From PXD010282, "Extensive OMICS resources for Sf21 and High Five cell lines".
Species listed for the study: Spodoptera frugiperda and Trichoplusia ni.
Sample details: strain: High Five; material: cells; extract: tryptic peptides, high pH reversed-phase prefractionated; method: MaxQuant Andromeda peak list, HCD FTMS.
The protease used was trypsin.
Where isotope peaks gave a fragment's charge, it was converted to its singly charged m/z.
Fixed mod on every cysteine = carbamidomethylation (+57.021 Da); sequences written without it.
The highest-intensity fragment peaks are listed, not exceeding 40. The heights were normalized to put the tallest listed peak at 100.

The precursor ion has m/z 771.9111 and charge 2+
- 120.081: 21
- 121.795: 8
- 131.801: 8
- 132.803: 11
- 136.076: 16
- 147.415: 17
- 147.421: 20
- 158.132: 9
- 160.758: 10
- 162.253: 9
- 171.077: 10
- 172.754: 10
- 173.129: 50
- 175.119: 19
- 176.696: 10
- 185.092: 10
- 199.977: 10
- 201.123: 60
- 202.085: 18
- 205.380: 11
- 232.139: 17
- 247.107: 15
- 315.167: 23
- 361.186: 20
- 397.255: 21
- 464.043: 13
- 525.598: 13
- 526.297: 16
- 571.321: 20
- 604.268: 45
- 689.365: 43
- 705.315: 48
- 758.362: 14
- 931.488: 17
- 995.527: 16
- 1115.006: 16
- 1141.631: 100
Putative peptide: SLNSPLELYEHLK (99%)
Molecular formula: C70H111N17O22
Calculated mass: 1541.8090 Da
Backbone bonds with an ion: 7 of 12
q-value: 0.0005
Organism: Trichoplusia ni
Neutral mass: 1541.808 Da
Stretches of unproven order: S1-L2, P5-L6, E7-L8, H11-K13
Peaks accounted for:
- y9, 1141.63
- b2, 201.12
- a2, 173.13
- y5, 689.37
- b3, 315.17
- y3, 397.26
- y9^2, 571.32
- internal NS, 202.09
- y7, 931.49
- y4, 526.30
- imm(Y), 136.08
- internal SP, 185.09